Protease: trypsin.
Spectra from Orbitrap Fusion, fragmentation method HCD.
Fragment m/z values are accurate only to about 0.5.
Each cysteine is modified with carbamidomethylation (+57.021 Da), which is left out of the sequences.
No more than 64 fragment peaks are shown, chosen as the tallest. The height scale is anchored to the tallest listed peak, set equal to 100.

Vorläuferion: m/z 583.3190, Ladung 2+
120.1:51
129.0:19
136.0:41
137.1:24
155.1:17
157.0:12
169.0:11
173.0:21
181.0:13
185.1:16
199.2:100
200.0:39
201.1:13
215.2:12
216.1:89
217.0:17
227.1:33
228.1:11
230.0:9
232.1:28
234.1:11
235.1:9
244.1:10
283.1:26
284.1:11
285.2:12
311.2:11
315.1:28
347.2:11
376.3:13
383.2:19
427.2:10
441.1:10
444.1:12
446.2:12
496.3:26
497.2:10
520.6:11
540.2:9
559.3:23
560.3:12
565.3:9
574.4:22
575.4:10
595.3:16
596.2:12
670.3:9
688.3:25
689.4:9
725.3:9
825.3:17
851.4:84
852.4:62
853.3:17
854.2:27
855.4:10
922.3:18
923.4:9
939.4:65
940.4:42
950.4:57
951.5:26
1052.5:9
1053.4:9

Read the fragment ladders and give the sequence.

The precursor sits at m/z 583.3190 with charge 2+, so the neutral mass is 1164.623 Da.

Start at 19.018 (water plus a proton) and follow the y series from the C-terminus:
y 155.1: +136.1 = an open gap
y 383.2: +228.1 = a gap consistent with D + L/I, or E + V, or M + P, or N + N
y 496.3: +113.1 = L/I
y 595.3: +99.0 = V
y 825.3: +230.0 = a gap consistent with D + D, or E + T, or M + V
y 939.4: +114.1 = N
y 1052.5: +113.1 = L/I
Whole peptide (MH+) minus the last y ion: 113.1 = L/I

b ions read from the N-terminal end; the starting point is a proton (1.007):
b2 227.1: +226.1 = a gap consistent with E + P, or L/I + L/I
b 670.3: +443.2 = an open gap

What the steps support is LLN<230.0>VL<228.1><136.1>; they leave the rest open. L is written for L/I.

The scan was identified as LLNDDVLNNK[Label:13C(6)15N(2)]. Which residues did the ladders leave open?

230.0 = DD (calculated 230.054)
228.1 = NN (calculated 228.086)
136.1 = K[Label:13C(6)15N(2)] (calculated 136.109)
The peptide's calculated mass is 1164.623 Da.

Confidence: 99%
Fragment matches: 199.2 a2, 939.4 y8, 940.4 y8 iso1, 227.1 b2, 496.3 y4, 574.4 precursor-H2O²⁺, 383.2 y3, 155.1 y1, 825.3 y7, 595.3 y5, 497.2 y4 iso1, 1052.5 y9, 670.3 b6